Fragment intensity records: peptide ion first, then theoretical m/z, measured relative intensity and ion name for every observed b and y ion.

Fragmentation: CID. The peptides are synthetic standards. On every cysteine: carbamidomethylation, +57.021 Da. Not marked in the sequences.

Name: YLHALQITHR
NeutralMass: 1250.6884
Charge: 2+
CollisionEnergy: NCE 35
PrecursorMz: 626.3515
peak_mz: [175.119,277.155,312.178,413.226,414.214,420.242,485.251,488.278,526.310,539.296,544.820,598.335,654.368,726.393,767.452,838.489,839.477,940.525,975.548,1077.584,1088.632]
y: [1,2,19,9,16,4,14,100,10,1,17,35,19,10,33,40,14,38,7,7,16]
label: ["y1","b2","y2","y3","b3","b7++","b4","y8++","y4","b9++","y9++","b5","y5","b6","y6","y7","b7","b8","y8","b9","y9"]

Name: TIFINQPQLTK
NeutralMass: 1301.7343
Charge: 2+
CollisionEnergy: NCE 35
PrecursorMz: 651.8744
peak_mz: [215.139,248.160,357.711,361.245,362.207,414.732,471.274,475.292,489.303,544.809,586.356,589.334,601.351,714.414,717.393,814.446,828.457,941.541,942.504,1055.588,1088.610,1156.636]
y: [6,5,1,4,15,2,1,8,1,100,41,5,1,12,14,1,38,18,7,8,40,5]
label: ["b2","y2","y6++","y3","b3","y7++","y8++","b4","y4","y9++","y5","b5","y10++","y6","b6","b7","y7","y8","b8","b9","y9","b10"]

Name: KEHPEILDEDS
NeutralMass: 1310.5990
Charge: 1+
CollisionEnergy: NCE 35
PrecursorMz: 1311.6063
peak_mz: [395.204,465.146,492.257,578.230,621.299,691.314,734.383,820.357,847.467,917.410,962.494,1054.469,1091.537,1183.511,1206.564]
y: [2,1,1,2,5,3,13,2,19,44,48,26,28,7,100]
label: ["b3","y4","b4","y5","b5","y6","b6","y7","b7","y8","b8","y9","b9","y10","b10"]

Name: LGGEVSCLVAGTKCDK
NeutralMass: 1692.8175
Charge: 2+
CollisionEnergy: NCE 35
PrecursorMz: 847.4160
peak_mz: [262.140,357.177,422.170,456.245,496.266,543.277,550.265,576.281,619.797,651.313,669.331,703.308,708.334,733.853,762.363,774.363,779.372,790.874,816.392,878.440,915.460,986.498,991.524,1043.519,1144.567,1151.555,1238.587,1272.662,1337.655,1432.692,1466.698,1523.719,1547.719,1580.741]
y: [3,5,22,8,2,3,15,3,8,16,21,6,69,7,34,16,100,19,50,43,17,15,24,4,5,29,65,5,14,4,1,1,13,1]
label: ["y2","b4","y3","b5","y9++","b6","y4","y10++","y11++","y5","y12++","b7","y6","y13++","y14++","b15++","y7","y15++","b8","y8","b9","b10","y9","b11","b12","y10","y11","b13","y12","b14","y13","y14","b15","y15"]

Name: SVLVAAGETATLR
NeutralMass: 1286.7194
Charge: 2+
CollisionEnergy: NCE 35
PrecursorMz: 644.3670
peak_mz: [187.108,288.203,300.192,374.203,389.251,399.260,445.241,460.288,470.297,494.775,541.334,551.317,561.336,598.356,600.851,690.378,727.398,747.400,818.437,828.446,889.474,899.483,988.542,1000.531,1101.626,1113.615,1200.695]
y: [2,11,18,1,36,18,2,26,20,4,36,23,24,17,3,22,15,100,54,17,61,17,18,10,5,4,1]
label: ["b2","y2","b3","y7++","y3","b4","y9++","y4","b5","y10++","b6","y11++","y5","b7","y12++","y6","b8","y7","y8","b9","y9","b10","y10","b11","y11","b12","y12"]

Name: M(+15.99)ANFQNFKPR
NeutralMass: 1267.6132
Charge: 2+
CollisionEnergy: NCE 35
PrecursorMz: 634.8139
peak_mz: [219.080,272.172,331.193,333.123,395.222,400.267,468.756,480.191,499.232,525.778,547.335,561.296,608.250,661.378,722.293,789.437,869.361,936.505,997.456,1050.548,1094.509,1121.585]
y: [15,100,1,13,1,41,9,19,1,53,23,9,13,45,7,53,22,39,14,27,2,4]
label: ["b2","y2","y5++","b3","y6++","y3","y7++","b4","b8++","y8++","y4","y9++","b5","y5","b6","y6","b7","y7","b8","y8","b9","y9"]